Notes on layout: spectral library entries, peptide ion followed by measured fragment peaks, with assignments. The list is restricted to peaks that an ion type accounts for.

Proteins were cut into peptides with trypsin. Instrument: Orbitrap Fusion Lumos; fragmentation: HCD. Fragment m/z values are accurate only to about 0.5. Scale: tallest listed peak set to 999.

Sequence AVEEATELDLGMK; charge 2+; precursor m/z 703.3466
<peaks>
906.6 = 999 y8
977.6 = 954 y9
1235.7 = 810 y11
1106.6 = 693 y10
805.5 = 586 y7
448.3 = 579 y4
676.4 = 570 y6
171.1 = 554 b2
907.5 = 496 y8 isotope
978.5 = 405 y9 isotope
563.3 = 399 y5
1236.7 = 397 y11 isotope
1071.6 = 380 b10
335.2 = 343 y3
1107.6 = 295 y10 isotope
300.2 = 236 b3
1217.6 = 231 y11-18
806.5 = 205 y7 isotope
677.4 = 193 y6 isotope
429.2 = 171 b4
401.2 = 134 a4
959.5 = 120 y9-18
449.3 = 105 y4 isotope
787.4 = 101 y7-18
272.1 = 92 a3
564.3 = 89 y5 isotope
659.4 = 84 y6-17
500.3 = 75 b5
888.6 = 71 y8-18
</peaks>
Estimated probability: 99%

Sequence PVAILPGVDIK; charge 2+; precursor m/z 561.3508
<peaks>
628.4 = 999 y6
925.6 = 751 y9
169.1 = 581 a2
268.1 = 570 b3
741.5 = 406 y7
926.6 = 364 y9 isotope
197.1 = 335 b2
629.4 = 273 y6 isotope
381.2 = 251 b4
353.3 = 219 a4
1024.7 = 197 y10
742.5 = 188 y7 isotope
260.2 = 155 y2
854.6 = 136 y8
375.2 = 112 y3
454.4 = 109 y9-18^2
494.4 = 107 b5
1025.7 = 83 y10 isotope
552.6 = 81 precursor-18^2
357.1 = 72 y3-18
382.2 = 63 b4 isotope
610.4 = 57 y6-18
</peaks>
Estimated probability: 99%